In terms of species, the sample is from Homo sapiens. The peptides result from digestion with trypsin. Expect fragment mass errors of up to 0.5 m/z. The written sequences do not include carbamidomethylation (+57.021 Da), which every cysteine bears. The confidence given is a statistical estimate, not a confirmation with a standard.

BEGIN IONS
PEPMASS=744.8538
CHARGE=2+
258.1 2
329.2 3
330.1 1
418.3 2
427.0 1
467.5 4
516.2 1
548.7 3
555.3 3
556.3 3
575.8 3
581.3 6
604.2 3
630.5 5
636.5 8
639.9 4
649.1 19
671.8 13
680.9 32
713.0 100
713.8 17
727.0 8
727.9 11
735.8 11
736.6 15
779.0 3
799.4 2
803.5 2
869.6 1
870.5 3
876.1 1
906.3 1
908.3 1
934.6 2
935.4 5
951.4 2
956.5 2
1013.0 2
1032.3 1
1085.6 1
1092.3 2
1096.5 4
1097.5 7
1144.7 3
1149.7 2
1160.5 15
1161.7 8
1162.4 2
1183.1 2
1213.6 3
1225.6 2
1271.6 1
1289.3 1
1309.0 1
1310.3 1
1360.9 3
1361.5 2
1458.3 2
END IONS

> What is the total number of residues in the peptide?
Number of residues: 12.

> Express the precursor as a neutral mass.
M = (m/z − 1.00728) × 2 = 1487.693 Da.

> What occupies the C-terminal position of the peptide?
Lysine (K)

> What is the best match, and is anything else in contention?
KAEPEPM[+15.9949]REEEK
Estimated confidence: very strong, 99%

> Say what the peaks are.
329.2 [b3] | 555.3 [b5] | 671.8 [b11 2+ or y11-H2O 2+] | 680.9 [y11 2+] | 735.8 [parent-H2O 2+] | 736.6 [parent-NH3 2+] | 799.4 [b7] | 934.6 [y7] | 1160.5 [y9] | 1161.7 [y9 isotope] | 1213.6 [b10]

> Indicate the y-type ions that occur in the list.
y7, y9 and y11.

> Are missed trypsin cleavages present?
missed=2; after K1 and R8.

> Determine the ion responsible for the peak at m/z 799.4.
The ion b7 gives the peak at m/z 799.4; it corresponds to the first 7 residues (KAEPEPM), charge 1+.

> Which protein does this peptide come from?
SURP and G-patch domain-containing protein 2 (SUGP2, Q8IX01), residues 546 to 557.